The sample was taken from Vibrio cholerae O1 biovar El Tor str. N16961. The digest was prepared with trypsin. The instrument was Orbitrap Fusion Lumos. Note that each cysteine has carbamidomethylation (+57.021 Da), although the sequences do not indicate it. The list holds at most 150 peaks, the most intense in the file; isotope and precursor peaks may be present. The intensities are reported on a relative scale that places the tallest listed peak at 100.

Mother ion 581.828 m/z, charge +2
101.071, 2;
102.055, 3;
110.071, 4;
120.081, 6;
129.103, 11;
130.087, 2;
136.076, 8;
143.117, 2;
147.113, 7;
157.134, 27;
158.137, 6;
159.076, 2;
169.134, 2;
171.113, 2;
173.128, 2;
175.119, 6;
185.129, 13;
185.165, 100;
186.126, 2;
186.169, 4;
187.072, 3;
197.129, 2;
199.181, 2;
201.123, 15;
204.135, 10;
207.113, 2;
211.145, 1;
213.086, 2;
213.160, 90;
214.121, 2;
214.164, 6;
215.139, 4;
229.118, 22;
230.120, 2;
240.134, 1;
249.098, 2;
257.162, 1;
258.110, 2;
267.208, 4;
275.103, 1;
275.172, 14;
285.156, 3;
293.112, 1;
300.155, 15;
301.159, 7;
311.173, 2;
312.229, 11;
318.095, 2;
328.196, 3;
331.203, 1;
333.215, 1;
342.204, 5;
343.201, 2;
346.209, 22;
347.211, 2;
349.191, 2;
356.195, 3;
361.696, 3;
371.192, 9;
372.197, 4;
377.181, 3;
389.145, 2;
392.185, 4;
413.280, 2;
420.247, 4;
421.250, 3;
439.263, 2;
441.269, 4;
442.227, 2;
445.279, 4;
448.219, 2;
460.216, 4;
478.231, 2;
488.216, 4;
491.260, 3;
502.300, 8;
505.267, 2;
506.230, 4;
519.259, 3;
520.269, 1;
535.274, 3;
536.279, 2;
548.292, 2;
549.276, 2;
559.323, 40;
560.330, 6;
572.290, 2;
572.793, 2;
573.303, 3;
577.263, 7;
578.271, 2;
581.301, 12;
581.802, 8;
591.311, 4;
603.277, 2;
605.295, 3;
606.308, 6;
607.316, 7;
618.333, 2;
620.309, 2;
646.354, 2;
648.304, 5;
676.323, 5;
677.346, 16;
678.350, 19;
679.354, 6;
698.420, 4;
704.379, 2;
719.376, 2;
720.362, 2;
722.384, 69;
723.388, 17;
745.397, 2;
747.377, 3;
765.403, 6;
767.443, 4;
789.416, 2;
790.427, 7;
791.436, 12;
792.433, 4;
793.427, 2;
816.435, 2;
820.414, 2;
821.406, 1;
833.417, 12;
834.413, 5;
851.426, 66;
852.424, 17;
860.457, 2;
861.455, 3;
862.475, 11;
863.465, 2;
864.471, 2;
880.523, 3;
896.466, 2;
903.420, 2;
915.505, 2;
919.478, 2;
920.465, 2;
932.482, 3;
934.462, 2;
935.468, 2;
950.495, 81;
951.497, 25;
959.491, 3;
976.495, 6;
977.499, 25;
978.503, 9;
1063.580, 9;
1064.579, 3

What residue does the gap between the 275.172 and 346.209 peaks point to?
The step is 71.037; alanine (A) has residue mass 71.037 and matches it.

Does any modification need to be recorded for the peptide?
No modification to report.

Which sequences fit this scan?
VLVEYGGVAAGK
Posterior probability: 99%
Runners-up: none in contention

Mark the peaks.
102.055 -> imm(E), 129.103 -> y1-H2O+, 130.087 -> y1-NH3+, 136.076 -> imm(Y), 143.117 -> int VA-CO, 147.113 -> y1+, 171.113 -> int VA, 185.165 -> a2+, 186.169 -> a2+ isotope, 201.123 -> int VE-CO, 204.135 -> y2+, 213.160 -> b2+, 214.121 -> int GGV, 214.164 -> b2+ isotope, 229.118 -> int VE, 230.120 -> int VE isotope, 257.162 -> y3-H2O+, 275.103 -> int EY-H2O, 275.172 -> y3+, 285.156 -> int GGVA, 293.112 -> int EY, 312.229 -> b3+, 328.196 -> y4-H2O+, 342.204 -> int LVE, 346.209 -> y4+, 347.211 -> y4+ isotope, 361.696 -> y8++, 377.181 -> int YGGV, 392.185 -> int VEY, 413.280 -> a4+, 441.269 -> b4+, 445.279 -> y5+, 502.300 -> y6+, 505.267 -> int LVEY, 559.323 -> y7+, 560.330 -> y7+ isotope, 722.384 -> y8+, 723.388 -> y8+ isotope, 833.417 -> y9-H2O+, 834.413 -> y9-H2O+ isotope, 851.426 -> y9+, 852.424 -> y9+ isotope, 932.482 -> y10-H2O+, 950.495 -> y10+, 951.497 -> y10+ isotope, 1063.580 -> y11+, 1064.579 -> y11+ isotope
Looks chimeric with: ALDALAADSSVK, 2+, precursor 580.81. Ions: 185.129 -> b2+, 300.155 -> b3+, 333.215 -> y3+, 371.192 -> b4+, 420.247 -> y4+, 535.274 -> y5+, 606.308 -> y6+, 677.346 -> y7+, 790.427 -> y8+, 976.495 -> y10+